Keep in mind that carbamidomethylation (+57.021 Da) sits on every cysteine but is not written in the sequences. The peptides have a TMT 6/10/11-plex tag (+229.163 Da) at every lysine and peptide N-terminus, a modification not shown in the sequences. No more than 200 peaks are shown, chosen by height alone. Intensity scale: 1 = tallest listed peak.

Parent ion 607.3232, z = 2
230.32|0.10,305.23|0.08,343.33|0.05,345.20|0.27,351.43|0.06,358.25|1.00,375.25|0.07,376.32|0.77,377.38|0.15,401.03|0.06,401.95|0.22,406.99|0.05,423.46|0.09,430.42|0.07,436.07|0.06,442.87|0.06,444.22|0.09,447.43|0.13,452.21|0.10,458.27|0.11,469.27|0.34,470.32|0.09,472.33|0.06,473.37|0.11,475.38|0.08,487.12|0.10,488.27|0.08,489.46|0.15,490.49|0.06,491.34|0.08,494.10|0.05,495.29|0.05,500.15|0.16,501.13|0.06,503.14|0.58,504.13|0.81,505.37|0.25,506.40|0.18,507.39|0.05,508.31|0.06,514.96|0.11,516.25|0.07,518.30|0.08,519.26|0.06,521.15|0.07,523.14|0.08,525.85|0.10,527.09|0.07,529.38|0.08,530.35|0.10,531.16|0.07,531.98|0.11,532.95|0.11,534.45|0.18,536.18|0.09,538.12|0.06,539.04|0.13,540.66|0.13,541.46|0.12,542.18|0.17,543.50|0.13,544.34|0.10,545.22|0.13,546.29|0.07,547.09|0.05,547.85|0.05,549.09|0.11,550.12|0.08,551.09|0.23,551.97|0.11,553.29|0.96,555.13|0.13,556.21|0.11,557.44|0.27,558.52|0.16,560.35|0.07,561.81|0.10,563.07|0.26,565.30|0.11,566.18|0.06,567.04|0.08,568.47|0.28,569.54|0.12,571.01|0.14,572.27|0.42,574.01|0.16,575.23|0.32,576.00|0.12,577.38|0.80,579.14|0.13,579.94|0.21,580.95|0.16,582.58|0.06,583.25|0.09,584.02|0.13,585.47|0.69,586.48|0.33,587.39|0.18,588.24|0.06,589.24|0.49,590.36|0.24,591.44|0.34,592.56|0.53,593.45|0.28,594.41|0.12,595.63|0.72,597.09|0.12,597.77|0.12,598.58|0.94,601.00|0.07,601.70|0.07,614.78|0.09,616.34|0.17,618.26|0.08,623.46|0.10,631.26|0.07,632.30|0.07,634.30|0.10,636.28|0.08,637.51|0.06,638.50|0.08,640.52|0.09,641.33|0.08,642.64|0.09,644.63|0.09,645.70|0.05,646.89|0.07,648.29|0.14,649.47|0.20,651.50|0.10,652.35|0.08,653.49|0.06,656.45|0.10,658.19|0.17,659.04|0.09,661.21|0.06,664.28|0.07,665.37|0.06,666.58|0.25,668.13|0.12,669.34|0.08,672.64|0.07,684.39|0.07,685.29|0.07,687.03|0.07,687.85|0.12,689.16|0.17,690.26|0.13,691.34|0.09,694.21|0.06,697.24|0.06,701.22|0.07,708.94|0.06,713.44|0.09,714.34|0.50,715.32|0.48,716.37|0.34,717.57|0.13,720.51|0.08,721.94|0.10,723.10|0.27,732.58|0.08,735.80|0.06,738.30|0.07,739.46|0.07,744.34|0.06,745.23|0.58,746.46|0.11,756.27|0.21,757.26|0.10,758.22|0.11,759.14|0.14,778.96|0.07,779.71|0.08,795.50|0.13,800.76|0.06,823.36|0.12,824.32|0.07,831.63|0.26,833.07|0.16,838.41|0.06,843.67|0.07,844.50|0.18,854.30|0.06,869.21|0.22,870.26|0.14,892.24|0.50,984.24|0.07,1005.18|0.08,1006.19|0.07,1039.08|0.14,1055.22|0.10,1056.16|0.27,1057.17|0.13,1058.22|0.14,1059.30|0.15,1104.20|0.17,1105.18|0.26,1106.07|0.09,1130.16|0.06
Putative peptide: DISAEFFR
Estimated probability: 90%
Formula: C53[13C]4H85N12[15N]O16
Error: -1.9 ppm
Intensity explained: 9%
Bond coverage: 5 of 7
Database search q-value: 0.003
Protein: E3 ubiquitin-protein ligase Topors (TOPORS, Q9NS56)
Taxon: Homo sapiens
Precursor neutral mass: 1212.632 Da
Ions assigned: 469.27 -> y3 | 756.27 -> y6 | 345.20 -> b1 | 458.27 -> b2 | 545.22 -> b3 | 616.34 -> b4 | 745.23 -> b5 | 598.58 -> parent-H2O²⁺ | 470.32 -> y3 13C | 757.26 -> y6 13C

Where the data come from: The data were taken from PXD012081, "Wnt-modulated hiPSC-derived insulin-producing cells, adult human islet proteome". The origin of the sample is Homo sapiens. Sample details: run type: fraction series; material: hiPSC-derived pancreatic endocrine cells and adult pancreatic islets (mixed in TMT pool); extract: basic pH reversed-phase peptide fraction. Digestion protease: trypsin. These are CID spectra acquired on Orbitrap Fusion. The fragment scans are low resolution (about ±0.5 m/z).